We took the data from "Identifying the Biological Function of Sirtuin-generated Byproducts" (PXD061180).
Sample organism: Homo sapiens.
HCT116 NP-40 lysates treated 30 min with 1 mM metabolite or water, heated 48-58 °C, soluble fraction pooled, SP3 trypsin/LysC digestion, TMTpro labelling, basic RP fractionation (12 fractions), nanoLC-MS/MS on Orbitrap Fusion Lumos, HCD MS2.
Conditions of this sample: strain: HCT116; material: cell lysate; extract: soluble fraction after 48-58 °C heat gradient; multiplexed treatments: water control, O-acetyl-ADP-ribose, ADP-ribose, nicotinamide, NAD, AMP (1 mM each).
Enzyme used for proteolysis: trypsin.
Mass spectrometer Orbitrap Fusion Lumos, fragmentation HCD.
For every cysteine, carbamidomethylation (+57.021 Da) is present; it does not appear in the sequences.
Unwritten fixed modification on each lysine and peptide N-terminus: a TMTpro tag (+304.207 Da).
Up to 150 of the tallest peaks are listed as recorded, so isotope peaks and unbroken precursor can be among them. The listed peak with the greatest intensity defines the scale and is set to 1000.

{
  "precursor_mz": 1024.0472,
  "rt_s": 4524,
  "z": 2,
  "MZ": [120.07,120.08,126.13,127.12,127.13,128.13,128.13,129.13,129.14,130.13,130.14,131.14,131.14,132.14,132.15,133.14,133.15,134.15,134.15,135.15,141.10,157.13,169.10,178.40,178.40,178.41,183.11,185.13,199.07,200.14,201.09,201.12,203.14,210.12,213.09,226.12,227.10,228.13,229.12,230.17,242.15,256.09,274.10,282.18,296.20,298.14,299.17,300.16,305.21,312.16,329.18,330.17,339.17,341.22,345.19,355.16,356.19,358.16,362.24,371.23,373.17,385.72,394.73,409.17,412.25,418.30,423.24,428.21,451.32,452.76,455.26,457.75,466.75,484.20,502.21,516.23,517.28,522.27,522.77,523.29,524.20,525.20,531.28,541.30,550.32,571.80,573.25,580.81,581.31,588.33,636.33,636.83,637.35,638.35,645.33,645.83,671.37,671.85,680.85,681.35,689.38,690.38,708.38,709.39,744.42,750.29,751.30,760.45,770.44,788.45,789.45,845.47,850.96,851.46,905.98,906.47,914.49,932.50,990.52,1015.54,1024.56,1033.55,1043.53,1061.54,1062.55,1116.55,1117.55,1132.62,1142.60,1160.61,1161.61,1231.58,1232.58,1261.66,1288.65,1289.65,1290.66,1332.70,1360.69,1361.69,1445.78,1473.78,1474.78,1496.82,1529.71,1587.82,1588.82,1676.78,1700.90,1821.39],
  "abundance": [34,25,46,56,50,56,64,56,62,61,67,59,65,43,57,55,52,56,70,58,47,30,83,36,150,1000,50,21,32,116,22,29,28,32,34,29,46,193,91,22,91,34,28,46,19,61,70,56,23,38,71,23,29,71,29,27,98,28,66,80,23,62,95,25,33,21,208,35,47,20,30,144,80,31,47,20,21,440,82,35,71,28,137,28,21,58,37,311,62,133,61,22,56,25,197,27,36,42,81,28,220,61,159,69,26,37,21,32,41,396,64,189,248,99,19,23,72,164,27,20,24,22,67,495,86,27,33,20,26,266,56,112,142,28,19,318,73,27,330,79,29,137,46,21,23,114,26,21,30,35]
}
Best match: GPETVGSEVEALNLQVT, 99%
PTMs: only the fixed ones
Chemical formula: C82[13C]7H148N20[15N]2O32
Share of listed intensity explained: 46%
Bonds covered: 14 of 16
Source protein: Optineurin (OPTN, Q96CV9)
Organism: Homo sapiens
Observed mass: 2046.080 Da
Order not shown by the fragments: P2-E3, Q15-V16
Peak annotations:
120.07,y1+
126.13,reporter ion
127.12,reporter ion
127.13,reporter ion
128.13,reporter ion
128.13,reporter ion
129.13,reporter ion
129.14,reporter ion
130.13,reporter ion
130.14,reporter ion
131.14,reporter ion
131.14,reporter ion
132.14,reporter ion
132.15,reporter ion
133.14,reporter ion
133.15,reporter ion
134.15,reporter ion
134.15,reporter ion
135.15,reporter ion
201.12,y2-H2O+
256.09,GSE-H2O internal
274.10,GSE internal
299.17,ALN internal
300.16,VEA internal
305.21,cleaved tag
329.18,y3-H2O+
330.17,y3-NH3+
341.22,LNL internal
356.19,NLQ internal
358.16,EVE internal
362.24,b1+
373.17,VGSE internal
412.25,ALNL internal
428.21,EALN internal
455.26,NLQV internal
588.33,b3+
671.37,b4-H2O+
689.38,b4+
690.38,b4+ iso1
760.45,a5+
770.44,b5-H2O+
788.45,b5+
789.45,b5+ iso1
845.47,b6+
914.49,b7-H2O+
932.50,b7+
1015.54,precursor-NH3++
1033.55,a8+
1043.53,b8-H2O+
1061.54,b8+
1062.55,b8+ iso1
1132.62,a9+
1142.60,b9-H2O+
1160.61,b9+
1161.61,b9+ iso1
1261.66,a10+
1289.65,b10+
1290.66,b10+ iso1
1332.70,a11+
1360.69,b11+
1361.69,b11+ iso1
1445.78,a12+
1473.78,b12+
1474.78,b12+ iso1
1587.82,b13+
1588.82,b13+ iso1
1700.90,b14+